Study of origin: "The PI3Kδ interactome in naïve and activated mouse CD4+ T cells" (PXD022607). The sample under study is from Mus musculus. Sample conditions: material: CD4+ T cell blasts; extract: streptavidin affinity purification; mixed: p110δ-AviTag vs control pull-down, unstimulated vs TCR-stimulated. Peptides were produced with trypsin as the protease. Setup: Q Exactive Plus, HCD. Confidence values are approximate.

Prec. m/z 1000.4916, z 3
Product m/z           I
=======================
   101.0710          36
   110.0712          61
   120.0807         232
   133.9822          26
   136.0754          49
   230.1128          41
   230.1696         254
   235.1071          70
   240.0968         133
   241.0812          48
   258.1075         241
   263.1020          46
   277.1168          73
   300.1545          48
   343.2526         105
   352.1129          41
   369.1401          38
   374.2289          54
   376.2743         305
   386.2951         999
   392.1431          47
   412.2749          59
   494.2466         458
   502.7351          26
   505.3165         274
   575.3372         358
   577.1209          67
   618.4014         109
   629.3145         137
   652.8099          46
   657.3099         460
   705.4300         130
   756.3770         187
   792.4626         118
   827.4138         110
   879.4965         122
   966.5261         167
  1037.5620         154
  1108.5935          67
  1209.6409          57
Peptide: (+229.16)-LC(+47.98)YVALDFEQEMATAASSSSLEK(+229.16) (0.90)
PTMs: a TMT 6/10/11-plex tag on the N-terminus, trioxidation on C2 and a TMT 6/10/11-plex tag on K23; Precursor mass error: -0.9 ppm; Bond coverage: 15 of 22; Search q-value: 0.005; Observed mass: 2998.453 Da
Matched peaks:
mz,ion
101.0710,immonium Q
120.0807,immonium F
136.0754,immonium Y
230.1128,internal AAS
230.1696,cleaved tag
235.1071,internal DF-CO
240.0968,internal EQ-H2O
258.1075,internal EQ
263.1020,internal DF
277.1168,internal FE
300.1545,internal ALD
343.2526,b1+
376.2743,y1+
392.1431,internal DFE
494.2466,b2+
505.3165,y2+
618.4014,y3+
629.3145,a3+
657.3099,b3+
705.4300,y4+
756.3770,b4+
792.4626,y5+
827.4138,b5+
879.4965,y6+
966.5261,y7+
1037.5620,y8+
1108.5935,y9+
1209.6409,y10+